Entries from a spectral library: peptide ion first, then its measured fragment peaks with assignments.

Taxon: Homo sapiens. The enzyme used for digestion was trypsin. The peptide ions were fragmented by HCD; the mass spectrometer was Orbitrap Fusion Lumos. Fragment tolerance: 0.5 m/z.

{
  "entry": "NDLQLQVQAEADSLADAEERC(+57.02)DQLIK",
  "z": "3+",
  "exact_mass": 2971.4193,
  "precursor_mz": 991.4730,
  "Mz": [175.16,185.18,200.16,202.11,213.16,229.18,230.11,242.19,246.20,260.12,341.24,342.32,343.22,344.19,356.21,360.23,410.25,454.21,471.31,484.38,501.44,584.36,697.23,712.32,811.37,824.66,871.79,917.79,927.51,964.54,965.54,974.58,982.20,984.73,1017.80,1040.71,1061.66,1064.52,1065.83,1072.96,1073.76,1081.84,1082.57,1131.34,1132.15,1165.13,1177.66,1186.50,1187.32,1190.61,1195.34,1196.09,1196.83,1226.43,1251.65,1252.29,1261.75,1262.69,1301.51,1307.31,1315.84,1376.72,1447.76,1647.83],
  "height": [14,13,11,15,12,15,66,53,11,22,11,14,62,14,12,16,11,19,43,17,22,34,14,16,13,22,12,20,18,14,12,14,20,11,54,13,12,12,15,39,23,66,12,100,19,12,12,52,34,13,63,16,11,13,54,56,34,13,12,19,34,15,19,18],
  "ion": ["","","","a2+","b2-NH3+","","b2+","y2-H2O+","","y2+","","","b3+","","","","","b4-NH3+","b4+","y4-NH3+","y4+","b5+","","b6+","b7+","y14++","","y16++","","","","","y17++","","y18++","","y8+","","","","","y19++","","y20++","","","","","","y9+","y21++","","","","y22++","","y10+","y10+ isotope","","","y23++","y11+","y12+","y14+"]
}
Reliability: 90%

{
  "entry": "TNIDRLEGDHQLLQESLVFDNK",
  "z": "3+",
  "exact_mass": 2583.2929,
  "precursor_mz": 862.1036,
  "Mz": [216.15,226.09,242.21,243.19,244.21,261.19,376.19,523.31,524.40,562.43,576.53,585.01,622.39,626.48,627.25,631.50,640.43,641.13,662.39,663.47,683.20,697.17,698.11,708.67,753.59,777.45,817.53,818.38,822.52,823.52,842.45,856.72,858.34,882.32,916.72,917.64,925.40,926.18,951.56,952.49,972.84,973.51,974.23,982.34,1014.57,1015.55,1031.89,1062.63,1063.56,1079.67,1080.62,1151.67,1152.61,1153.87,1162.99,1192.69,1193.72,1194.73,1195.72,1279.69,1305.83,1306.79,1307.86,1392.88],
  "height": [16,11,9,10,17,49,19,52,15,27,48,54,18,18,11,14,100,63,25,11,25,85,11,10,38,15,27,16,23,10,25,39,12,32,52,16,11,21,27,12,19,28,14,21,69,33,29,22,11,33,17,40,22,14,13,34,27,20,11,14,24,22,13,9],
  "ion": ["b2+","","","y2-H2O+","y2-NH3+","y2+","y3+","y4+","y4+ isotope","","b10++","","y5+","","","b11-H2O++","b11++","","","","","b12++","","","b13++","","b14++","","y7+","y7+ isotope","b7+","","","b15++","b16-H2O++","","b16++","","y8+","y8+ isotope","","","","b17++","b9+","b9+ isotope","b18++","","","y9+","y9+ isotope","b10+","b10+ isotope","b20-H2O++","b20++","y10+","y10+ isotope","","","b11+","y11+","y11+ isotope","","b12+"]
}
Reliability: 99%

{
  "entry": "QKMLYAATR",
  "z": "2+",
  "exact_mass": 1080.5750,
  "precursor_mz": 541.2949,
  "Mz": [110.08,120.20,121.13,129.17,136.13,158.15,175.16,185.15,200.22,213.20,223.26,233.21,234.24,241.22,242.18,243.17,244.15,250.20,261.18,262.17,278.13,296.17,313.24,315.18,321.14,338.29,339.21,342.27,347.72,357.21,360.27,381.33,388.27,389.25,390.33,410.28,412.47,413.21,421.42,428.24,435.25,452.28,453.23,482.99,501.41,513.43,523.30,532.51,563.33,564.25,581.28,582.26,592.26,659.30,676.40,677.38,694.47,695.43,823.52,824.47,825.50,841.54,842.51,964.57],
  "height": [1,83,5,1,2,2,9,1,2,5,3,31,3,41,4,2,1,1,12,2,1,1,2,2,3,8,2,2,2,2,4,1,25,5,2,2,1,1,4,2,4,26,5,5,2,1,5,6,6,4,100,21,1,1,2,4,95,29,2,4,1,87,36,2],
  "ion": ["","","","","imm(Y)","","y1+","","","","","","","","","","","","","","","","","","","","","","","","a3+","","b3+","b3+ isotope","","","","","","","","","","","b4+","","","p-H2O++","y5-H2O+","","y5+","y5+ isotope","","","","y6-NH3+","y6+","y6+ isotope","","","","","",""]
}
Reliability: 90%

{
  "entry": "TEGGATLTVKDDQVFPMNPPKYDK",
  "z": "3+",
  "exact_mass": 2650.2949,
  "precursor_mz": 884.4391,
  "Mz": [185.19,201.22,203.24,229.21,231.17,244.20,269.23,288.26,323.29,343.20,359.27,398.26,425.36,481.30,487.36,499.38,545.49,546.16,586.41,594.58,601.41,603.40,612.47,619.21,650.44,658.84,685.49,687.38,713.49,729.51,733.44,747.49,748.50,786.54,812.50,861.60,862.59,943.56,961.63,992.62,1011.81,1068.50,1072.63,1073.65,1086.66,1089.67,1090.66,1091.65,1119.04,1185.75,1188.70,1202.91,1211.53,1212.36,1236.76,1237.75,1238.76,1316.79,1317.79,1332.79,1335.79,1415.84,1416.83,1562.89],
  "height": [7,9,45,10,29,7,7,10,15,16,6,11,9,7,6,6,21,9,13,8,11,6,9,24,20,7,7,7,6,10,14,93,36,8,8,24,12,7,8,12,6,7,8,7,7,100,62,20,10,7,8,8,30,18,30,20,9,12,9,6,6,8,7,8],
  "ion": ["","","a2+","","b2+","y2-H2O+","","b3+","","","","b5-H2O+","y3+","","","b6-H2O+","y9++","","","","","","b7-H2O+","y10++","y5+","b13++","","","b8-H2O+","y6-H2O+","","y6+","y6+ isotope","","b9-H2O+","y7+","y7+ isotope","","","y8+","y17++","y18++","y9-NH3+","","","y9+","y9+ isotope","","y19++","","b12+","","y22++","","y10+","y10+ isotope","","b13+","","","y11+","b14+","b14+ isotope","b15+"]
}
Reliability: 98%